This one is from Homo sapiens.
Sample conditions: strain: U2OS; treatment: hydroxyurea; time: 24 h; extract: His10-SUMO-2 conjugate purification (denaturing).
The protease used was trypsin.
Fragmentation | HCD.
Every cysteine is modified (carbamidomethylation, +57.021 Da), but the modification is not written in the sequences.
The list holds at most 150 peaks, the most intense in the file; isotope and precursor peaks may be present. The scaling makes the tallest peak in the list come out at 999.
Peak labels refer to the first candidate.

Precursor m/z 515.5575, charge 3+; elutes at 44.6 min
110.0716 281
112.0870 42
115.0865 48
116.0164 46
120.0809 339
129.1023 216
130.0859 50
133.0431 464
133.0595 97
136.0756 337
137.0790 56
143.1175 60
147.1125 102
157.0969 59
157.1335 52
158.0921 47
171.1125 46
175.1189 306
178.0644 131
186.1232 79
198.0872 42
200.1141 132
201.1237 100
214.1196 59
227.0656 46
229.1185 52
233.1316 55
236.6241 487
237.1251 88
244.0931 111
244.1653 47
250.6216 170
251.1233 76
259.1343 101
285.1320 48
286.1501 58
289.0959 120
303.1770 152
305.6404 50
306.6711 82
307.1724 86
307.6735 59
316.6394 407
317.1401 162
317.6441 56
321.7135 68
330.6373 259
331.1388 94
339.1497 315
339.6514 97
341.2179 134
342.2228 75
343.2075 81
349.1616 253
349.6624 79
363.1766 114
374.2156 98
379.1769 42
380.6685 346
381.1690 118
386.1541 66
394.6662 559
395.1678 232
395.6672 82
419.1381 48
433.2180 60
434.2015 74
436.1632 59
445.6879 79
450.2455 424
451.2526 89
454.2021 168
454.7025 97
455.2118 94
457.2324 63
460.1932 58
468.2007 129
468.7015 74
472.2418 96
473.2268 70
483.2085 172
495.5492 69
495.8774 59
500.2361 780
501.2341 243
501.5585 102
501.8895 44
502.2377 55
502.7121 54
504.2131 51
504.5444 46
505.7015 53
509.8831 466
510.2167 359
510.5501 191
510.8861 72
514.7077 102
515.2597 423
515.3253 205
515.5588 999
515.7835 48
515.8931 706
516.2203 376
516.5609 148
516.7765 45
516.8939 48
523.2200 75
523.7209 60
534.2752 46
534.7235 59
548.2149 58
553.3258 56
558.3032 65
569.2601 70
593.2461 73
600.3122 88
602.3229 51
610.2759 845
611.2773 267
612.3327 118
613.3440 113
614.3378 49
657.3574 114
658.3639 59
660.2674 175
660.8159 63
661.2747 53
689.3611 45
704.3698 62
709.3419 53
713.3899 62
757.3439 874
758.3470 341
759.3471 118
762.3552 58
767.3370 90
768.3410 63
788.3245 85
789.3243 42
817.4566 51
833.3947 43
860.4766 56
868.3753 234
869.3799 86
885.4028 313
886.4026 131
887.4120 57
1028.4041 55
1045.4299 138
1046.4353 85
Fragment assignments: 175.1189 is y1, 303.1770 is y2, 450.2455 is y3, 610.2759 is y4, 305.6404 is y4++, 757.3439 is y5, 379.1769 is y5++, 885.4028 is y6, 1045.4299 is y7, 523.2200 is y7++, 200.1141 is b1, 363.1766 is b2, 500.2361 is b3, 250.6216 is b3++, 660.2674 is b4, 330.6373 is b4++, 788.3245 is b5, 394.6662 is b5++, 468.2007 is b6++, 548.2149 is b7++, 158.0921 is y1-NH3, 286.1501 is y2-NH3, 433.2180 is y3-NH3, 593.2461 is y4-NH3, 868.3753 is y6-NH3, 1028.4041 is y7-NH3, 483.2085 is b3-NH3, 386.1541 is b5-NH3++, 472.2418 is a3, 509.8831 is p-NH3+++, 515.5588 is p+++, 289.0959 is internal-CQ, 436.1632 is internal-CQF, 110.0716 is imm. H, 112.0870 is imm. R-NH3, 120.0809 is imm. F, 133.0431 is imm. C(cam), 136.0756 is imm. Y, 137.0790 is imm. Y isotope, 251.1233 is b3++ isotope, 331.1388 is b4++ isotope, 395.1678 is b5++ isotope, 395.6672 is b5++ 2nd isotope, 451.2526 is y3 isotope, 468.7015 is b6++ isotope, 510.2167 is p-NH3+++ isotope, 510.5501 is p-NH3+++ 2nd isotope, 510.8861 is p-NH3+++ 3rd isotope, 515.8931 is p+++ isotope, 523.7209 is y7++ isotope, 611.2773 is y4 isotope, 661.2747 is b4 isotope, 758.3470 is y5 isotope, 759.3471 is y5 2nd isotope, 789.3243 is b5 isotope, 869.3799 is y6-NH3 isotope, 886.4026 is y6 isotope, 887.4120 is y6 2nd isotope, 1046.4353 is y7 isotope
Putative peptide: (+43.01)-RYHCQFCFQR, 99%
Theoretical neutral mass: 1543.6561 Da
Bond coverage: 9 of 9
Source protein: Zinc finger and BTB domain-containing protein 38 (ZBTB38, Q8NAP3)
Location: 1093-1102
Species: Homo sapiens
Observed mass: 1543.651 Da
Order not shown by the fragments: none